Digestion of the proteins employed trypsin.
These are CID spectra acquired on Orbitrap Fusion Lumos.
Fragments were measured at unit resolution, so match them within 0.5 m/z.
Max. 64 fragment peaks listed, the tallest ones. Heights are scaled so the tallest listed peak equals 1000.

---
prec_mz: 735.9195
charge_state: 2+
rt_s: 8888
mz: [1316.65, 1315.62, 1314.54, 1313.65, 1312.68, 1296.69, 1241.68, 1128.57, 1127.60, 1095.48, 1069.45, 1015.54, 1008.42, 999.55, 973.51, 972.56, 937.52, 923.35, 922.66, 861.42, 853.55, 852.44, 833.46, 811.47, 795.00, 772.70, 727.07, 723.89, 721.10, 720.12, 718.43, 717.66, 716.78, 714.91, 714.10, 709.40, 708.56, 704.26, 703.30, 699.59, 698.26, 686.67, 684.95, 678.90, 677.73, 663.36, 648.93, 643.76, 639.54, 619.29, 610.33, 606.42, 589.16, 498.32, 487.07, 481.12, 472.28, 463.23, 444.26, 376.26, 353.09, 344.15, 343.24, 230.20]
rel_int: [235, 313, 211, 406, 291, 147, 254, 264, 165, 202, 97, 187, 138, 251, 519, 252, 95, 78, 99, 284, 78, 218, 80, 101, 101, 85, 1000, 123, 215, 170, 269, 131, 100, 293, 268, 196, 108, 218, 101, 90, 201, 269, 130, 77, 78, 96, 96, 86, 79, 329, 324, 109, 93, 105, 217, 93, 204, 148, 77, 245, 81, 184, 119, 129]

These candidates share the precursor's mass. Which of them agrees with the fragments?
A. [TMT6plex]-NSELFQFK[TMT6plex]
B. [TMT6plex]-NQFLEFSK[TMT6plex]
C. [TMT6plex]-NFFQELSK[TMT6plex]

Answer: B

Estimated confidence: strong, 95%
Fragment annotation:
376.26 y1
463.23 y2
610.33 y3
852.44 y5
999.55 y6
1127.60 y7
344.15 b1
472.28 b2
619.29 b3
861.42 b5
1008.42 b6
1095.48 b7
444.26 a2
833.46 a5
727.07 prec-H2O++
853.55 y5 M+1